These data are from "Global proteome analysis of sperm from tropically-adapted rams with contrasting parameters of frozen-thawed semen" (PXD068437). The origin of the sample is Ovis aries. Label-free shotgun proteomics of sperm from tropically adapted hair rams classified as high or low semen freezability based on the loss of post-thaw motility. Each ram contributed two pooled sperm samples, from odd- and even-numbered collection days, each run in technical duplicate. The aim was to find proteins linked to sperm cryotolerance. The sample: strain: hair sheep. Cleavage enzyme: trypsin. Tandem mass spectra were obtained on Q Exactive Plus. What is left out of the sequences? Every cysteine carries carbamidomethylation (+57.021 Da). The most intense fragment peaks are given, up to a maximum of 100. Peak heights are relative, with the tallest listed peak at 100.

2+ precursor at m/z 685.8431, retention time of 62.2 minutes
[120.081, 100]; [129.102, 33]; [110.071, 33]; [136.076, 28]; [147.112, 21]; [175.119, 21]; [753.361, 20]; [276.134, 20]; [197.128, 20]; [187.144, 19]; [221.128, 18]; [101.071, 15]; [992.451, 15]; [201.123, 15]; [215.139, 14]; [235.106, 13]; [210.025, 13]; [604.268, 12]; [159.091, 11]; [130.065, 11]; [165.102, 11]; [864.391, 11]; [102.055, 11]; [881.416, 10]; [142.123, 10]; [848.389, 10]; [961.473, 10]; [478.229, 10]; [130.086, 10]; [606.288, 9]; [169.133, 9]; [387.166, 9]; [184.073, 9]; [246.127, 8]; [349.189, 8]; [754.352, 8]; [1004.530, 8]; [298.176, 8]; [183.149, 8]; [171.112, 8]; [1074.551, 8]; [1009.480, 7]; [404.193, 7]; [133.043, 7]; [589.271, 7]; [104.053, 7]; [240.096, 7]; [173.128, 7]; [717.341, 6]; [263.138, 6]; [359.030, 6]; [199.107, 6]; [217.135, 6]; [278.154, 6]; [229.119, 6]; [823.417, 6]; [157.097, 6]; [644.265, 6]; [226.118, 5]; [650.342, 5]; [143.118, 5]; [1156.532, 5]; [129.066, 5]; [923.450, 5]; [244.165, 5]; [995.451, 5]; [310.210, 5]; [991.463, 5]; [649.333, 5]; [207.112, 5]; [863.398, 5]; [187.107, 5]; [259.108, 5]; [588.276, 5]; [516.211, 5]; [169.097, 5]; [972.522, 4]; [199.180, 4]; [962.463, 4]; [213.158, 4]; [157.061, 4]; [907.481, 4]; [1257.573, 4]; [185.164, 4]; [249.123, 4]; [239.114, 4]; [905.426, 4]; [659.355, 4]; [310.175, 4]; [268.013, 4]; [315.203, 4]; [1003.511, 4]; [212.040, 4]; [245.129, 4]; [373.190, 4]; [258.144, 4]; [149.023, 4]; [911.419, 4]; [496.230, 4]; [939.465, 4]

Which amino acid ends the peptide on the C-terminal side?
K = lysine.

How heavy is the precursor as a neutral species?
By the relation M = (m/z − 1.00728) × 2, M is 1369.672 Da.

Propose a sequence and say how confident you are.
ITFQQFQEAMK, 99%

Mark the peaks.
147.112 = y1, 278.154 = y2, 349.189 = y3, 478.229 = y4, 606.288 = y5, 753.361 = y6, 881.416 = y7, 1009.480 = y8, 1156.532 = y9, 1257.573 = y10, 215.139 = b2, 129.102 = y1-H2O, 130.086 = y1-NH3, 588.276 = y5-H2O, 589.271 = y5-NH3, 863.398 = y7-H2O, 864.391 = y7-NH3, 991.463 = y8-H2O, 992.451 = y8-NH3, 496.230 = y8-H2O(2+), 197.128 = b2-H2O, 187.144 = a2, 404.193 = internal FQQ, 101.071 = imm Q, 102.055 = imm E, 104.053 = imm M, 120.081 = imm F

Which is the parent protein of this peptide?
Tubulin polymerization promoting protein family member 2 (TPPP2, A0AC11EGC5), residues 131 to 141; number of other genes with the same peptide: 1.

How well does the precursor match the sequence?
The calculated value is m/z 685.8423, and the resulting error is +1.2 ppm.